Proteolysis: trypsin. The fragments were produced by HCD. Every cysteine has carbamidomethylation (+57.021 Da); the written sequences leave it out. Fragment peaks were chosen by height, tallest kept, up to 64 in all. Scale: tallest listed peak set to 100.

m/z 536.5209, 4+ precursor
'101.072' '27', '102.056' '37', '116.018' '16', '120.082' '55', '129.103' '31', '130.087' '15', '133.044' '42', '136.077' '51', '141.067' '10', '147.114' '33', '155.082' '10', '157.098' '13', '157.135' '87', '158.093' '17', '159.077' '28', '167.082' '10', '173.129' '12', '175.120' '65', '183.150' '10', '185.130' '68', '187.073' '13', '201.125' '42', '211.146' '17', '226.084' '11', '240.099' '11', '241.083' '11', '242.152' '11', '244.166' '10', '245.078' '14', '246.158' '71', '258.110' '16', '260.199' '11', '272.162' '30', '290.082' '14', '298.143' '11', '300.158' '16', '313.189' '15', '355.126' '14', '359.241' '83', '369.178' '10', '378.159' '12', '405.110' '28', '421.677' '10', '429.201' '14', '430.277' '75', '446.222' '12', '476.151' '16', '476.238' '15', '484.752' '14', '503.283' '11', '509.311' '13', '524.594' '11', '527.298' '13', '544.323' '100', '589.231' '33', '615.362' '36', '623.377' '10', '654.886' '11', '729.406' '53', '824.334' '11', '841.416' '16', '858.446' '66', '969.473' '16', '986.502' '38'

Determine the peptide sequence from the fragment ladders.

The precursor m/z of 536.5209 at charge 4+ translates to a neutral mass of 2142.054 Da.

y ions, from the C-terminus, starting at water plus a proton (19.018):
y1 175.120: +156.102 = R
y2 246.158: +71.038 = A
y3 359.241: +113.083 = L/I
y4 430.277: +71.036 = A
y5 544.323: +114.046 = N
y6 615.362: +71.039 = A
y7 729.406: +114.044 = N
y8 858.446: +129.040 = E
y9 986.502: +128.056 = Q
Whole peptide (MH+) minus the last y ion: 1156.56 = a stretch of undetermined residues

b series | from N-terminus | start H+ (1.007):
b2 185.130: +184.123 = maybe A + L/I; order not shown
b3 300.158: +115.028 = D
b4 429.201: +129.043 = a mass that would fit E
b5 589.231: +160.030 = C(+57.02)

Across the two ladders, b 589.231 to the complement of y 986.502: 568.34 = a stretch of undetermined residues

Partial sequence: [gap 184.123]D[gap 129.043]C[gap 568.34]QENANALAR. L stands for leucine or isoleucine, which have the same mass.

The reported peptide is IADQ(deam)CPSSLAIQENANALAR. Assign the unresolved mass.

184.123 Da is IA, whose residues add up to 184.121.
129.043 Da is Q(deam), whose residues add up to 129.043.
568.34 Da is PSSLAI, whose residues add up to 568.322.
The peptide's calculated mass is 2142.038 Da.

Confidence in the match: 99%
Fragment matches: 101.072 is imm Q, 102.056 is imm E, 133.044 is imm C(cam), 157.135 is a2, 158.093 is y1-NH3, 159.077 is internal AD-CO, 173.129 is internal SL-CO, 175.120 is y1, 185.130 is b2, 187.073 is internal AD, 201.125 is internal SL, 240.099 is internal QE-H2O, 242.152 is internal IQ, 245.078 is internal DQ(deam), 246.158 is y2, 258.110 is internal QE, 272.162 is a3, 290.082 is internal Q(deam)C, 300.158 is b3, 313.189 is internal AIQ, 359.241 is y3, 405.110 is internal DQ(deam)C, 429.201 is b4, 430.277 is y4, 476.151 is internal ADQ(deam)C, 484.752 is y9-H2O^2+, 527.298 is y5-NH3, 544.323 is y5, 589.231 is b5, 615.362 is y6, 729.406 is y7, 841.416 is y8-NH3, 858.446 is y8, 969.473 is y9-NH3, 986.502 is y9